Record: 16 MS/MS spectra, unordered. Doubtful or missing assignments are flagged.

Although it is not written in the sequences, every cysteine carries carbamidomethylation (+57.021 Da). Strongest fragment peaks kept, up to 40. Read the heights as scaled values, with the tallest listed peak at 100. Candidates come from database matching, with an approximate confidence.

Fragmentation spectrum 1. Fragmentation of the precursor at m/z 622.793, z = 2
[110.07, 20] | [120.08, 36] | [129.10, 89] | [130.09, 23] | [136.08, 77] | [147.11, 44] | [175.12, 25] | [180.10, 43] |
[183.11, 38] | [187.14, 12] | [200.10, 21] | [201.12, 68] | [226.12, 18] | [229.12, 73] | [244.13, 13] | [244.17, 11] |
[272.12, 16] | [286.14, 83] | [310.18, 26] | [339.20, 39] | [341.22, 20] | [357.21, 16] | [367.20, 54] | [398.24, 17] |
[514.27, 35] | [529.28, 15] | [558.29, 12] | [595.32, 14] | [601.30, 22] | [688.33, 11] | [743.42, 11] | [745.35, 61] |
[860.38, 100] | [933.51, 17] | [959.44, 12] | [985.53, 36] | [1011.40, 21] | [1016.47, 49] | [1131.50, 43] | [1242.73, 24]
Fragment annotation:
147.11 → y1
310.18 → y2
367.20 → y3
514.27 → y4
601.30 → y5
688.33 → y6
745.35 → y7
860.38 → y8
959.44 → y9
1016.47 → y10
1131.50 → y11
229.12 → b2
286.14 → b3
129.10 → y1-H2O
130.09 → y1-NH3
201.12 → a2
272.12 → int(N(deam)GV)
120.08 → imm(F)
136.08 → imm(Y)
Sequence: IN(deam)GVDGSSFGYK
ID confidence: 99%
Also possible: none

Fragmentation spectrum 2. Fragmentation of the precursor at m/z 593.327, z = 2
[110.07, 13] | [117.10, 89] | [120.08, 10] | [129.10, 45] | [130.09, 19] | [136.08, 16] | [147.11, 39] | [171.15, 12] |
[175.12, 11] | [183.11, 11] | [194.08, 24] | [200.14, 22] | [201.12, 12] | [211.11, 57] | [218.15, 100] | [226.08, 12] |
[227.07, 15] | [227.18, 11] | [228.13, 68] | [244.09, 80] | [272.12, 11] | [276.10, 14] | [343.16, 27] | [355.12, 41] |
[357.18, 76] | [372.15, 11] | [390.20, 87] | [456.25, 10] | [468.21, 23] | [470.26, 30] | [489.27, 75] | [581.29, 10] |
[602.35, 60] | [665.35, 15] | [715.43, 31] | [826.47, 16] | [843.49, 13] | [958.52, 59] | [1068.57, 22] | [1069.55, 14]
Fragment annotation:
147.11 → y1
218.15 → y2
390.20 → y4
489.27 → y5
602.35 → y6
715.43 → y7
843.49 → y8
958.52 → y9
228.13 → b2
343.16 → b3
129.10 → y1-H2O
130.09 → y1-NH3
201.12 → y2-NH3
826.47 → y8-NH3
1068.57 → y10-H2O
1069.55 → y10-NH3
211.11 → b2-NH3
200.14 → a2
227.18 → int(LL)
244.09 → int(QD)
272.12 → int(VGD)
357.18 → int(DQL)
372.15 → int(QDQ)
470.26 → int(DQLL)
Sequence: VQDQLLVGDAK
ID confidence: 99%
Also possible: none

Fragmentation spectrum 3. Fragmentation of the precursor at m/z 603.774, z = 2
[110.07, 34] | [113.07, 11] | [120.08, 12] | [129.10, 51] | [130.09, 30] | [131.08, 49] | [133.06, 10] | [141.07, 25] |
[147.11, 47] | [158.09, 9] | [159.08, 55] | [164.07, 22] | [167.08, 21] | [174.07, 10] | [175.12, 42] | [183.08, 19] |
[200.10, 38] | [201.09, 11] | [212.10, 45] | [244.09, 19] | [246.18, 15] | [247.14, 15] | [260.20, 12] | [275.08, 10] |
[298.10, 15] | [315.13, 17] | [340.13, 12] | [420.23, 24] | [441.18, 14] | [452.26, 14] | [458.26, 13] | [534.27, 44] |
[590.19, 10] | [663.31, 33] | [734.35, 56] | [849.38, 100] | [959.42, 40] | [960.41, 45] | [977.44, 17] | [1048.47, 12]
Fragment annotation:
147.11 → y1
260.20 → y2
420.23 → y3
534.27 → y4
663.31 → y5
734.35 → y6
849.38 → y7
977.44 → y8
1048.47 → y9
159.08 → b2
129.10 → y1-H2O
130.09 → y1-NH3
959.42 → y8-H2O
960.41 → y8-NH3
141.07 → b2-H2O
212.10 → b3-H2O
131.08 → a2
183.08 → int(AE-H2O)
200.10 → int(AQ)
201.09 → int(AE)
244.09 → int(QD)
275.08 → int(NC)
315.13 → int(AQD)
Sequence: ASAQDAENCIK
ID confidence: 99%
Also possible: none

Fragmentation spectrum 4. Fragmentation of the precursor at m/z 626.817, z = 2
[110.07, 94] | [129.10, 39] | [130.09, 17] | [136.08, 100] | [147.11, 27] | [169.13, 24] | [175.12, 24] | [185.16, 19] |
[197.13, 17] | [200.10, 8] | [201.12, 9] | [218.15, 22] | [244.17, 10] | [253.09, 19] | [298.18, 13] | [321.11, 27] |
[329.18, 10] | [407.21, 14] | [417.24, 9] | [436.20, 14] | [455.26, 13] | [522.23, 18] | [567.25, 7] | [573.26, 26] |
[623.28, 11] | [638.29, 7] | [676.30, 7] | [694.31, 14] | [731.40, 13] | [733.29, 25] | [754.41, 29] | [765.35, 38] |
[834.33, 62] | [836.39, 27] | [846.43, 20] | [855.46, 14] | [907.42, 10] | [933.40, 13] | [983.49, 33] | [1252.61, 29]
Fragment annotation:
147.11 → y1
218.15 → y2
417.24 → y4
731.40 → y8
846.43 → y9
983.49 → y10
407.21 → b4
522.23 → b5
623.28 → b6
694.31 → b7
765.35 → b8
836.39 → b9
907.42 → b10
129.10 → y1-H2O
130.09 → y1-NH3
201.12 → y2-NH3
329.18 → y3-NH3
676.30 → b7-H2O
200.10 → int(AQ)
253.09 → int(HD)
110.07 → imm(H)
Sequence: (fo)-GAIHDTAAAAQAK
ID confidence: 80%
Also possible: anything else - 20%

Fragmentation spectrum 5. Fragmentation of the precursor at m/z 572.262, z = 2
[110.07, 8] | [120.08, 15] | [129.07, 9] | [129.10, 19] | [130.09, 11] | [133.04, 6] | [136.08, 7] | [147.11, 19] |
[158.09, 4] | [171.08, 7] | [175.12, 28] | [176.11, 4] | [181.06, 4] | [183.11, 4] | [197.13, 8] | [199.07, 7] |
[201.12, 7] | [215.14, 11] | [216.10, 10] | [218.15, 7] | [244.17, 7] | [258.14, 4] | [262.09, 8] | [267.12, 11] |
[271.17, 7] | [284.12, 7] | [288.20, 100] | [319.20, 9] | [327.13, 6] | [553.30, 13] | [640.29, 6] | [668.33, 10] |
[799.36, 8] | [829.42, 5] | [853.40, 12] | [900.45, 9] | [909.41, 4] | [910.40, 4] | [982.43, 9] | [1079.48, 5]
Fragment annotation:
147.11 → y1
218.15 → y2
319.20 → y3
553.30 → y5
668.33 → y6
799.36 → y7
216.10 → b2
129.10 → y1-H2O
130.09 → y1-NH3
201.12 → y2-NH3
909.41 → y8-H2O
910.40 → y8-NH3
199.07 → b2-NH3
327.13 → b3-NH3
120.08 → imm(F)
Sequence: TNQMDSFTAK as its M+1 isotope
ID confidence: 99%
Also possible: none

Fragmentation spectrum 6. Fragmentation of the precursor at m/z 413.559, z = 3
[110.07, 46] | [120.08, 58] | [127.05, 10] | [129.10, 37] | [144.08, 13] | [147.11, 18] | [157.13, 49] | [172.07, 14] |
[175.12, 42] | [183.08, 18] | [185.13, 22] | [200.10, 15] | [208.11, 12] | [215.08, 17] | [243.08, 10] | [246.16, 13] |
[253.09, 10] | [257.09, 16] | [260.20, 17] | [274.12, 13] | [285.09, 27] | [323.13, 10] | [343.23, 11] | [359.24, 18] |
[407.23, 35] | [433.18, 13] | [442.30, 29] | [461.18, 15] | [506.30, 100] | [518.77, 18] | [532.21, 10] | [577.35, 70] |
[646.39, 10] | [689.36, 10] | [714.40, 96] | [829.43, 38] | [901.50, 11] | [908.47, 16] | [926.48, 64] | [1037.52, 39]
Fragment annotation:
175.12 → y1
246.16 → y2
359.24 → y3
506.30 → y4
577.35 → y5
714.40 → y6
829.43 → y7
926.48 → y8
185.13 → b2
908.47 → y8-H2O
1037.52 → y9-NH3
518.77 → y9-H2O²⁺
157.13 → a2
200.10 → int(AQ)
253.09 → int(DH)
110.07 → imm(H)
120.08 → imm(F)
Sequence: LAQPDHAFLAR
ID confidence: 99%
Also possible: none

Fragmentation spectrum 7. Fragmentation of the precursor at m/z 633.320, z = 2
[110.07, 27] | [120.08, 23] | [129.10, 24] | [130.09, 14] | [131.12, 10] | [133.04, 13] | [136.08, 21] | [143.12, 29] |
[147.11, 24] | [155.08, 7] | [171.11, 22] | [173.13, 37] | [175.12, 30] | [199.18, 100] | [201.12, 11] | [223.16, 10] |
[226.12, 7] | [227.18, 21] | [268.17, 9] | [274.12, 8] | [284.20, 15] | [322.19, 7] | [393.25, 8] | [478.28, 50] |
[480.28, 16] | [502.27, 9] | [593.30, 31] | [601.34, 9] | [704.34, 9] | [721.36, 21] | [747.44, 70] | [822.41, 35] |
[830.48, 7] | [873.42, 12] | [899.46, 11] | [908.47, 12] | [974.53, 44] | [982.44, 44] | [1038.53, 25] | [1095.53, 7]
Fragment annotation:
175.12 → y1
322.19 → y2
478.28 → y4
593.30 → y5
721.36 → y6
822.41 → y7
982.44 → y8
1095.53 → y9
171.11 → b2
284.20 → b3
704.34 → y6-NH3
143.12 → a2
120.08 → imm(F)
133.04 → imm(C(cam))
Sequence: GLICTQN(deam)GVFR
ID confidence: 99%
Also possible: none

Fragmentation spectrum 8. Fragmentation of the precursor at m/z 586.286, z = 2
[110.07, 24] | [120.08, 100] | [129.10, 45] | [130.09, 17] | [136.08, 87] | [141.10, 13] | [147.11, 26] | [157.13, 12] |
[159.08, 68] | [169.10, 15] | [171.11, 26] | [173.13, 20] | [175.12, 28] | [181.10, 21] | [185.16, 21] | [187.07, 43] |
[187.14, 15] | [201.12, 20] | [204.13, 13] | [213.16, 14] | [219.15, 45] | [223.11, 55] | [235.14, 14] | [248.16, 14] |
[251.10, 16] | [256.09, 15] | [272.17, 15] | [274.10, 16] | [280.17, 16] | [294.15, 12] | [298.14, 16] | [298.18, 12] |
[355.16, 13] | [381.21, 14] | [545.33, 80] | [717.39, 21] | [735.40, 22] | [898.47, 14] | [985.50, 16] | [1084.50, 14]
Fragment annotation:
147.11 → y1
248.16 → y2
545.33 → y5
735.40 → y6
898.47 → y7
985.50 → y8
187.07 → b2
274.10 → b3
129.10 → y1-H2O
130.09 → y1-NH3
717.39 → y6-H2O
256.09 → b3-H2O
159.08 → a2
173.13 → int(SL-CO)
201.12 → int(SL)
223.11 → int(SY-CO)
251.10 → int(SY)
280.17 → int(PSL-H2O)
298.18 → int(PSL)
136.08 → imm(Y)
Sequence: DASYW(kyn)PSLTK
ID confidence: 90%
Also possible: none

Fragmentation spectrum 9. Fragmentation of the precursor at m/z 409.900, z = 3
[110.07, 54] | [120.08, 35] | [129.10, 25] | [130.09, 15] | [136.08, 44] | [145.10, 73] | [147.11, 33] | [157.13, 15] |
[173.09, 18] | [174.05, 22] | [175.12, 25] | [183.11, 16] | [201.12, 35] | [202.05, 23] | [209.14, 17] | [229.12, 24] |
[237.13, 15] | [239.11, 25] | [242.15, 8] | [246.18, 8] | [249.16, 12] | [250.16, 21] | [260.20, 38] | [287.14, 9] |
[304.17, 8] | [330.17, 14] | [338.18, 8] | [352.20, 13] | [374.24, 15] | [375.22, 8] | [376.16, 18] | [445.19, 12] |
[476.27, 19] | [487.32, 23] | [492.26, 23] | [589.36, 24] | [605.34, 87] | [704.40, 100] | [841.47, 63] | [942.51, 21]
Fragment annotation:
175.12 → y1
492.26 → y3
605.34 → y4
704.40 → y5
841.47 → y6
942.51 → y7
173.09 → b2
376.16 → y2-NH3
145.10 → a2
209.14 → int(HV-CO)
237.13 → int(HV)
239.11 → int(TH)
338.18 → int(THV)
352.20 → int(LTH)
110.07 → imm(H)
Sequence: TALTHVLVW(diox)R
ID confidence: 90%
Also possible: none

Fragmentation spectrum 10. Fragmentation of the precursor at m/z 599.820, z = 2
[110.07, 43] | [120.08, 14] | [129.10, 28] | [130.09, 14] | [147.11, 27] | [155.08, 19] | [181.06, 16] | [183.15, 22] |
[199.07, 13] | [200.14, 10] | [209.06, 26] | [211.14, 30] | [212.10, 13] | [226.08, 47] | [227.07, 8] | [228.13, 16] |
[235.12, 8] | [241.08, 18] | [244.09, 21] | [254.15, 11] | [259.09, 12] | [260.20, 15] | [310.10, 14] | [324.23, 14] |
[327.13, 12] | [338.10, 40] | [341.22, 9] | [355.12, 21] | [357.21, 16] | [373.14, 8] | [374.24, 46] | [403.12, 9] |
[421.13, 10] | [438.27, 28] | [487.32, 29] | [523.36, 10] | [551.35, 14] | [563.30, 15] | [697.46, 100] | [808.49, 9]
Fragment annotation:
147.11 → y1
260.20 → y2
374.24 → y3
487.32 → y4
697.46 → y6
244.09 → b2
373.14 → b3
129.10 → y1-H2O
130.09 → y1-NH3
357.21 → y3-NH3
808.49 → y7-H2O
226.08 → b2-H2O
227.07 → b2-NH3
355.12 → b3-H2O
183.15 → int(PL-CO)
200.14 → int(IN-CO)
211.14 → int(PL)
228.13 → int(IN)
241.08 → int(EE-H2O)
259.09 → int(EE)
324.23 → int(PLI)
341.22 → int(LIN)
438.27 → int(PLIN)
551.35 → int(PLINL)
Sequence: ENEEPLINLK
ID confidence: 99%
Also possible: none

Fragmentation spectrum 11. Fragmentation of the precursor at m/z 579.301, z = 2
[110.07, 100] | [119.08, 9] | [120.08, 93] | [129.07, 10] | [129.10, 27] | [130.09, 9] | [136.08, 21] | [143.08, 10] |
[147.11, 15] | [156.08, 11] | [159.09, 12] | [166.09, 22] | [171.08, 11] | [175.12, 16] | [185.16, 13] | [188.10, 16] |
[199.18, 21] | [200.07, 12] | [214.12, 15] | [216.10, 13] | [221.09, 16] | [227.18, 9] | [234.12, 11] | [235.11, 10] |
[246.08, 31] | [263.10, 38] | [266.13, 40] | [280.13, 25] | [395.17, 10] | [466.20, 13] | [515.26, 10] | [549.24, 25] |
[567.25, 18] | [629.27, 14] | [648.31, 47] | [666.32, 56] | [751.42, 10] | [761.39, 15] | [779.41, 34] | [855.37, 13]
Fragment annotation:
166.09 → y1
280.13 → y2
266.13 → b2
395.17 → b3
466.20 → b4
567.25 → b5
666.32 → b6
779.41 → b7
263.10 → y2-NH3
549.24 → b5-H2O
648.31 → b6-H2O
761.39 → b7-H2O
214.12 → int(VN)
110.07 → imm(H)
120.08 → imm(F)
Sequence: HQEATVLVNF
ID confidence: 99%
Also possible: none

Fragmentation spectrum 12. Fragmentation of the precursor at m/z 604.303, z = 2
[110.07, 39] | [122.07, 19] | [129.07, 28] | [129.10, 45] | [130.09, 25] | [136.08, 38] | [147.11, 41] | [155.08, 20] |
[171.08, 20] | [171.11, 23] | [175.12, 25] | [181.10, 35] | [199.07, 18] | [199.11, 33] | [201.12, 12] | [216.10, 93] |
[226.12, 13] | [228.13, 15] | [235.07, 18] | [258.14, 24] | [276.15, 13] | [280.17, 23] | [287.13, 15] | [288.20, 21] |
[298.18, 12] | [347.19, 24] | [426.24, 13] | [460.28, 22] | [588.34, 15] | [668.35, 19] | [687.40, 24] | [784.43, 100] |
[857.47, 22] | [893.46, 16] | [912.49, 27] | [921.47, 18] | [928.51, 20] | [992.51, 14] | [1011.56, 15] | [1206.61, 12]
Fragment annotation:
147.11 → y1
276.15 → y2
347.19 → y3
460.28 → y4
588.34 → y5
687.40 → y6
921.47 → y8
992.51 → y9
216.10 → b2
287.13 → b3
129.10 → y1-H2O
130.09 → y1-NH3
258.14 → y2-H2O
857.47 → y8-CH4SO
928.51 → y9-CH4SO
199.07 → b2-NH3
Sequence: TNASM(ox)VQLAEK
ID confidence: 99%
Also possible: none

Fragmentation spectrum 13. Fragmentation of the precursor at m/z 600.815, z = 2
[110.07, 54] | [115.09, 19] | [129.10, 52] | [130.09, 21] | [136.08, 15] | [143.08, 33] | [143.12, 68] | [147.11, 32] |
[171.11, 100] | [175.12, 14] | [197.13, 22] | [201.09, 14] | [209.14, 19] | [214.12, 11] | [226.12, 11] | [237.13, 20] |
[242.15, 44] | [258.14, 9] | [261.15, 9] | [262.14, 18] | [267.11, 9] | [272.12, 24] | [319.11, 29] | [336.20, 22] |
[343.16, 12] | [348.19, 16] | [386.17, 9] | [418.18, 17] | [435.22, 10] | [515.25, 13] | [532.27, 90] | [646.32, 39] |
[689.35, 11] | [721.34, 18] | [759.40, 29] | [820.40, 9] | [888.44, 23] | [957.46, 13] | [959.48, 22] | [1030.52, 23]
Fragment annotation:
147.11 → y1
261.15 → y2
348.19 → y3
435.22 → y4
532.27 → y5
646.32 → y6
759.40 → y7
888.44 → y8
959.48 → y9
1030.52 → y10
171.11 → b2
242.15 → b3
129.10 → y1-H2O
130.09 → y1-NH3
515.25 → y5-NH3
143.12 → a2
115.09 → int(AA-CO)
143.08 → int(AA)
201.09 → int(AE)
214.12 → int(AAA)
272.12 → int(AAE)
343.16 → int(AAAE)
386.17 → int(NPSS)
Sequence: VAAAEINPSSNK
ID confidence: 99%
Also possible: none

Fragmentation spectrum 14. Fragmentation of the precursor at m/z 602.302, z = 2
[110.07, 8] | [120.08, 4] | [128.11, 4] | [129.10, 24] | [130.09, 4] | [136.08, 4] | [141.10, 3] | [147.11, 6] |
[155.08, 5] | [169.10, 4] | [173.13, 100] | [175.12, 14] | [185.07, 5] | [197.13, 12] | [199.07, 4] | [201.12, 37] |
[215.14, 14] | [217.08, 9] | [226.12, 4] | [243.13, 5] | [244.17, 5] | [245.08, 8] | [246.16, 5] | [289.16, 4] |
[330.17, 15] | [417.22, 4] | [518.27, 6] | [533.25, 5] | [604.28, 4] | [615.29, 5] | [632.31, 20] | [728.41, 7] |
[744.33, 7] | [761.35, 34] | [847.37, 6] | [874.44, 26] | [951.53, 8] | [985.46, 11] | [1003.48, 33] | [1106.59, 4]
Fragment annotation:
175.12 → y1
289.16 → y2
417.22 → y3
518.27 → y4
632.31 → y5
761.35 → y6
874.44 → y7
1003.48 → y8
201.12 → b2
330.17 → b3
615.29 → y5-NH3
744.33 → y6-NH3
985.46 → y8-H2O
173.13 → a2
215.14 → int(IE-CO)
243.13 → int(IE)
Sequence: SIEIENTQNR
ID confidence: 99%
Also possible: none

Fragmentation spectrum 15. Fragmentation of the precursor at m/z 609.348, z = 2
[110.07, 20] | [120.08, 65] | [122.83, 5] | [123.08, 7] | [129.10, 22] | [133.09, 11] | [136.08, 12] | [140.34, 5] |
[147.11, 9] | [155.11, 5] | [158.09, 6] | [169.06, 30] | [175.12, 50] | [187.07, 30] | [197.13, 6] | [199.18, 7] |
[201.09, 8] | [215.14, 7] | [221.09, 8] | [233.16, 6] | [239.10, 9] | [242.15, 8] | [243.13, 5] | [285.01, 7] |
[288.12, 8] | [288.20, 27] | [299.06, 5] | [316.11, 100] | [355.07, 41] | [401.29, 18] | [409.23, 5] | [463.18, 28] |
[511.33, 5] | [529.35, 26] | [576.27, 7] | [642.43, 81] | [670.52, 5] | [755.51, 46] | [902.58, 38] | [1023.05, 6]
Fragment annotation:
175.12 → y1
288.20 → y2
401.29 → y3
529.35 → y4
642.43 → y5
755.51 → y6
902.58 → y7
187.07 → b2
316.11 → b3
463.18 → b4
576.27 → b5
158.09 → y1-NH3
511.33 → y4-H2O
169.06 → b2-H2O
288.12 → a3
201.09 → int(AE)
242.15 → int(LQ)
120.08 → imm(F)
Sequence: (fo)-SAEFLLQLLR
ID confidence: 90%
Also possible: none

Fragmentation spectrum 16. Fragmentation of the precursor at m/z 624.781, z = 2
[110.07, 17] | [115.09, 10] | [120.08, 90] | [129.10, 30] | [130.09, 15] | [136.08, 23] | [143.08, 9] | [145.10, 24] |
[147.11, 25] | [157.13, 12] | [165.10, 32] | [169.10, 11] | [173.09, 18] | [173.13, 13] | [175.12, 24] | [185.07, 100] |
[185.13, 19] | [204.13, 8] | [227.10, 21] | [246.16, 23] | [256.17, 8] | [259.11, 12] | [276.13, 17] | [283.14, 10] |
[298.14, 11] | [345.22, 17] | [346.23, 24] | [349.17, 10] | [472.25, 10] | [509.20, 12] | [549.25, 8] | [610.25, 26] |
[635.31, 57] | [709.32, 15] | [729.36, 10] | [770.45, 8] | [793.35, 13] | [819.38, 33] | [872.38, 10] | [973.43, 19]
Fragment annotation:
147.11 → y1
349.17 → y3
509.20 → y4
610.25 → y5
709.32 → y6
872.38 → y7
973.43 → y8
276.13 → b2
129.10 → y1-H2O
130.09 → y1-NH3
259.11 → b2-NH3
120.08 → imm(F)
136.08 → imm(Y)
Sequence: FQTYVTCSDK
ID confidence: 99%
Also possible: none

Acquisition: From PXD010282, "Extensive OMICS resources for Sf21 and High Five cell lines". Species in the dataset: Spodoptera frugiperda and Trichoplusia ni. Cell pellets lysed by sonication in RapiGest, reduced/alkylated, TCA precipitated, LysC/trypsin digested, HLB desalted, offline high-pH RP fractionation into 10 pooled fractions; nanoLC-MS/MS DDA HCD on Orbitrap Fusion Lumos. The proteins had been digested by trypsin. These are deconvoluted peaks, so an ion of higher charge, the precursor included, can appear at its 1+ m/z.